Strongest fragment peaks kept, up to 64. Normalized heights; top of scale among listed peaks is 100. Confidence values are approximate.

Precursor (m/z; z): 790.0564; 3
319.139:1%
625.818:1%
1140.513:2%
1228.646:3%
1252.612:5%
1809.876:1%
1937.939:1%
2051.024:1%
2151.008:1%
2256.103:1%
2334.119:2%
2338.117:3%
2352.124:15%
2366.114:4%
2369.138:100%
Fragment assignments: 1228.646: y12, 319.139: b3, 1140.513: b10, 2151.008: b20
Leading candidate: NGFIQSLKDDPSQSANLLAEAK plus a sodium ion in place of a proton (+21.982 Da), site not determined
Estimated probability: 40%
Precursor neutral mass: 2367.147 Da

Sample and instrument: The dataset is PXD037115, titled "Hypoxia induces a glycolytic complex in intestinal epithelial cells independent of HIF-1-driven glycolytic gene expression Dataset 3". The biological source of the sample is Homo sapiens. Digestion enzyme: trypsin. MS/MS acquired on Q Exactive. Note that fragments of known charge are reported as if singly charged.